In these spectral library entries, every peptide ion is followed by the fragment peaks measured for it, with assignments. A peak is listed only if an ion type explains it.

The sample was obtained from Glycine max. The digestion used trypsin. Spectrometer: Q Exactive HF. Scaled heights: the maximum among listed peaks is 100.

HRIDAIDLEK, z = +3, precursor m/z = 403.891
84.0451 13 imm E-H2O
84.0815 47 imm K-NH3
86.0971 100 imm L/I
88.0399 4 imm D
101.1081 2 imm K
102.0555 19 imm E
110.0717 22 imm H
129.1024 49 y1-H2O
130.0864 29 y1-NH3
147.1129 36 y1
147.5878 3 b2^2+
204.1332 2 b3^2+
258.1449 9 y2-H2O
261.6431 21 b4^2+
276.1556 5 y2
277.1409 2 b2-NH3
294.1661 3 b2
297.1601 4 b5^2+
300.1566 2 internal-IDA
385.2212 2 internal-RID
389.2415 3 y3
411.2169 25 b7^2+
504.2740 7 y4
522.2823 7 b4
576.2887 2 b5-NH3
593.3162 12 b5
706.3973 3 b6
821.4257 19 b7
Confidence: 0.99

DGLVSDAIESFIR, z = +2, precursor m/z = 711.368
102.0553 10 imm E
120.0807 74 imm F
143.1177 6 internal-GL-CO
169.0971 7 internal-VS-H2O
171.1127 6 internal-GL
173.0550 10 b2
175.1188 43 y1
187.1080 9 internal-VS
207.1128 6 internal-SF-CO
235.1061 6 internal-SF
258.1441 39 a3
271.1764 7 y2-NH3
286.1391 100 b3
522.3036 11 y4
651.3440 19 y5
764.4241 21 y6
835.4592 31 y7
950.4857 23 y8
1037.5249 87 y9
1136.5736 22 y10
Confidence: 0.99

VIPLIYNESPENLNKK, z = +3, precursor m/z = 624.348
129.1024 57 y1-H2O
130.0857 16 y1-NH3
136.0756 86 imm Y
147.1130 31 y1
185.1648 100 a2
213.1592 26 b2
275.2077 15 y2
324.2272 34 internal-IPL
341.1462 14 internal-PEN
389.2505 20 y3
421.7375 30 y7^2+
601.3359 14 internal-PLIYN
616.3866 16 y5
668.3326 9 y11^2+
696.3718 8 internal-PENLNK
724.8807 7 y12^2+
824.4762 9 y7-H2O
825.4415 6 y7-NH3
829.9323 6 y14^2+
842.4759 63 y7
929.5048 22 y8
930.5131 22 y8 13C
1058.5507 7 y9
1172.5912 16 y10
1173.5920 20 y10 13C
1335.6526 26 y11
Confidence: 0.99